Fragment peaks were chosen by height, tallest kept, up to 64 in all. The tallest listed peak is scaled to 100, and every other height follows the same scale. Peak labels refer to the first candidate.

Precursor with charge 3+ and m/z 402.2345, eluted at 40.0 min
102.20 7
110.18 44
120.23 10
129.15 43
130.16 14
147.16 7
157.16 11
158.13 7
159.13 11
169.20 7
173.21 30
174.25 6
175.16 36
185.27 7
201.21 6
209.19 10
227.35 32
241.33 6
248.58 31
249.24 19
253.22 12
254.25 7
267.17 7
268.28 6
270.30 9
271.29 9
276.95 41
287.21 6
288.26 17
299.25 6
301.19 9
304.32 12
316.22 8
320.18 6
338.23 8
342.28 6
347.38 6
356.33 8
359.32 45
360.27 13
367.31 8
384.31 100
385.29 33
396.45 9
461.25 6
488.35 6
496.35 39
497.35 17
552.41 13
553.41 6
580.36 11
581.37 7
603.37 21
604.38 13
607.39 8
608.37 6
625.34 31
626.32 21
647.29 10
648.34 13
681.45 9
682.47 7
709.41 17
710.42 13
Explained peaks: 175.16 y1; 288.26 y2; 359.32 y3; 496.35 y4; 625.34 y5; 384.31 b3; 241.33 b4++; 580.36 b5; 709.41 b6; 157.16 y1-H2O; 342.28 y3-NH3; 607.39 y5-H2O; 304.32 y5-H2O++; 253.22 b2-NH3; 356.33 a3; 270.30 b2 or y2-H2O; 396.45 precursor-H2O+++; 110.18 H immonium; 360.27 y3 isotope; 385.29 b3 isotope; 497.35 y4 isotope
Leading candidate: IRNPVEHALR
Estimated confidence: 0.99
Mods: none
Chemical formula: C52H89N19O14
Calculated mass: 1203.6836 Da
Backbone bonds with an ion: 7 of 9
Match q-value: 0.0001
Protein match: Uncharacterized protein (SPN3US_0257, G5DF00)
Protein positions: 80-89
Organism: Salmonella phage
Precursor neutral mass: 1203.682 Da

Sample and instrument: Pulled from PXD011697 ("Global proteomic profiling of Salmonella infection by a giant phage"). The sample material stems from Salmonella phage SPN3US. For digestion, trypsin was used. MS/MS acquired on Orbitrap Fusion Lumos. Fragment m/z values are accurate only to about 0.5.